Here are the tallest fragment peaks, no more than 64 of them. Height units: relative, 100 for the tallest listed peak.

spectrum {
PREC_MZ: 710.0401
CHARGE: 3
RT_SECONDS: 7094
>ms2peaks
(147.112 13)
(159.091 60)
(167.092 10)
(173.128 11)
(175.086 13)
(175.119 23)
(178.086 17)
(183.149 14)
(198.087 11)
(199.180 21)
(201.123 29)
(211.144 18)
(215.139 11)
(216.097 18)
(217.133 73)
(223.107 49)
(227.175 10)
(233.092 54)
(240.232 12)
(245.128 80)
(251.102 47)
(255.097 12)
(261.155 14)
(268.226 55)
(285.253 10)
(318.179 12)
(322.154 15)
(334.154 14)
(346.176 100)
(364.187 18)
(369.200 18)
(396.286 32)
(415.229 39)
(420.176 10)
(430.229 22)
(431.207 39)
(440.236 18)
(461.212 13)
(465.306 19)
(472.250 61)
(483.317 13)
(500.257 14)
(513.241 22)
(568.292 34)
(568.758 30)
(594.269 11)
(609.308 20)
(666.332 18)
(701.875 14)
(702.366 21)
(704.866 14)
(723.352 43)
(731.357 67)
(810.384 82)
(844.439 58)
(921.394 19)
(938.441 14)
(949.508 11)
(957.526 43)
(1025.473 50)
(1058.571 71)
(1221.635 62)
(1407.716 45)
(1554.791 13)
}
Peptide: YSLLPFWYTLLYQAH[Carbamidomethyl]R
Confidence: probable, 90%
Mods: carbamidomethylation on H15 | Chemical formula: C105H146N24O24 | Matched intensity: 58% | Bonds covered: 13 of 15 | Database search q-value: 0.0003 | Protein match: Neutral alpha-glucosidase AB (GANAB, Q14697) | Measured neutral mass: 2127.098 Da | Stretches of unproven order: Y1-S2, L4-P5
Fragment annotation:
W immonium	159.091
int(SL-28)	173.128
y1	175.119
int(LP-28)	183.149
int(LL-28)	199.180
int(SL)	201.123
int(LP)	211.144
int(TL)	215.139
int(PF-28)	217.133
a2	223.107
int(LL)	227.175
b2-18	233.092
int(PF)	245.128
b2	251.102
int(FW)	334.154
b3-18	346.176
b3	364.187
y2	369.200
int(PFW)	431.207
y3	440.236
y4	568.292
int(PFWY)	594.269
y5	731.357
y6	844.439
y7	957.526
y8	1058.571
y9	1221.635
y10	1407.716
y11	1554.791

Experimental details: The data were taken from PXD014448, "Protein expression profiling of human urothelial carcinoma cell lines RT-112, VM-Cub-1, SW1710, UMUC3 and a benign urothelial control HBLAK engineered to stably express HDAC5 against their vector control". Species sampled: Homo sapiens. Digestion was done with trypsin. Instrument: Q Exactive; fragmentation: HCD.